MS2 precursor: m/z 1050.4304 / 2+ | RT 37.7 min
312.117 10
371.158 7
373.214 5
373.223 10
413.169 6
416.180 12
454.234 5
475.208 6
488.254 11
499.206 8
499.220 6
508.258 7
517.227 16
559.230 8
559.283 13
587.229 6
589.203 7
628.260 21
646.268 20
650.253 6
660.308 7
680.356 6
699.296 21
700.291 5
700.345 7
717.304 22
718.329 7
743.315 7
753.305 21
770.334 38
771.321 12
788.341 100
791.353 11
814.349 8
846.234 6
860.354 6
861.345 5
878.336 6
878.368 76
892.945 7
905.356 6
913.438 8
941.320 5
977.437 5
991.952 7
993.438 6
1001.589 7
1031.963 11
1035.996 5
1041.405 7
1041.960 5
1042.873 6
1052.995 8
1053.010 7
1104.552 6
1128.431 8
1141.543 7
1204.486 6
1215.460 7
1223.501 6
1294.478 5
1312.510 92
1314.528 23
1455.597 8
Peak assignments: 373.223 y3; 416.180 b4; 488.254 y4; 499.220 b5-H2O; 517.227 b5; 559.283 y5; 628.260 b6-H2O; 646.268 b6; 699.296 b7-H2O; 717.304 b7; 770.334 b8-H2O; 771.321 b8-NH3; 788.341 b8; 860.354 y8-H2O; 861.345 y8-NH3; 878.368 y8; 913.438 y9-CH4SO; 977.437 y9; 1128.431 y10; 1204.486 b12-H2O; 1215.460 y11; 1312.510 y12
Candidates:
1. SQEATEAAPSC[Trioxidation]VGDM[Oxidation]ADTPR (prob. 0.90)
Calculated mass: 2098.8419 Da
Matched intensity: 62%
Backbone bonds with an ion: 12 of 19
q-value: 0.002
Protein: Septin-9 (SEPTIN9, Q9UHD8)
Species: Homo sapiens
Precursor neutral mass: 2098.846 Da
Residues the ladder does not order: S1-A4, G13-M15, T18-R20

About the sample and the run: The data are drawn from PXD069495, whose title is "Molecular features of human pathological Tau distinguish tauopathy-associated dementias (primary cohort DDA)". The sample was obtained from Homo sapiens. Recorded for this sample: material: cerebral cortex; clinical group: Alzheimer disease; extract: sarkosyl-insoluble fraction. The enzyme used for digestion was trypsin. MS used: timsTOF Pro.